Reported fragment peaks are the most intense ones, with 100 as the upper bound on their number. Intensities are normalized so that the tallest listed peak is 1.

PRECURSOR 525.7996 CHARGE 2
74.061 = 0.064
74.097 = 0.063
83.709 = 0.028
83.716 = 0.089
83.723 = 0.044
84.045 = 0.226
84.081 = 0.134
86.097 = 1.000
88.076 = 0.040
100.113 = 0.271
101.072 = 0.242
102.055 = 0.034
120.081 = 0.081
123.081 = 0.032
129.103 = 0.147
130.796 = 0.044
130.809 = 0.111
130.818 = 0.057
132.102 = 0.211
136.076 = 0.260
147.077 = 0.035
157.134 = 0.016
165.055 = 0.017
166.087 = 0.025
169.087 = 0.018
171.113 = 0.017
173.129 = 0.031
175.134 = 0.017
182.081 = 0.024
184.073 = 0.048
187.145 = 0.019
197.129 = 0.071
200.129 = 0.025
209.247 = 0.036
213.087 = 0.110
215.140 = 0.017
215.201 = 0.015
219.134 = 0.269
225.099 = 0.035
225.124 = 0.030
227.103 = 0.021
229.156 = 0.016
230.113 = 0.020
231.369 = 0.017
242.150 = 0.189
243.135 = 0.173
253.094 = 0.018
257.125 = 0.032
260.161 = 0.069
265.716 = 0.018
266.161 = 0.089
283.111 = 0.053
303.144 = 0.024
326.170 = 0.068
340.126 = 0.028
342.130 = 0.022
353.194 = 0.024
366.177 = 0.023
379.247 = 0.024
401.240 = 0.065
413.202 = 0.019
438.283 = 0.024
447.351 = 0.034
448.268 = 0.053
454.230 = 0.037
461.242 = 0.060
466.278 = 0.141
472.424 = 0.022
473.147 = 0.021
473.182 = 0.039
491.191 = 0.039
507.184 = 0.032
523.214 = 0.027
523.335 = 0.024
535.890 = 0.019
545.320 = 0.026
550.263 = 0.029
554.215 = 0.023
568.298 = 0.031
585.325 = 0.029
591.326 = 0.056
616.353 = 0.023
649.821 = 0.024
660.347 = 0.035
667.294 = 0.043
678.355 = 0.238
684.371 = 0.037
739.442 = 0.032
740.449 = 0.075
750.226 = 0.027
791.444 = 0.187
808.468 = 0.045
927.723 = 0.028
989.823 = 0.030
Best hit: KHSLPDIQL - high, 99%
Elemental formula: C47H79N13O14; Intensity explained: 49%; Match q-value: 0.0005; Protein's organism: Homo sapiens; Observed mass: 1049.585 Da
Fragment matches:
* 84.045 = Imm-Q-NH3
* 84.081 = Imm-K-NH3
* 86.097 = Imm-L/I
* 101.072 = Imm-Q
* 132.102 = y1
* 242.150 = y2-H2O
* 243.135 = y2-NH3
* 260.161 = y2
* 266.161 = b2
* 326.170 = int(LPD)
* 353.194 = b3
* 413.202 = int(SLPD)
* 438.283 = a4
* 448.268 = b4-H2O
* 454.230 = int(PDIQ)
* 466.278 = b4
* 545.320 = b5-H2O
* 568.298 = y5-NH3
* 585.325 = y5
* 660.347 = b6-H2O
* 678.355 = b6
* 791.444 = b7

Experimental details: Sample: Homo sapiens. Protease: none. Instrument of acquisition: Q Exactive HF.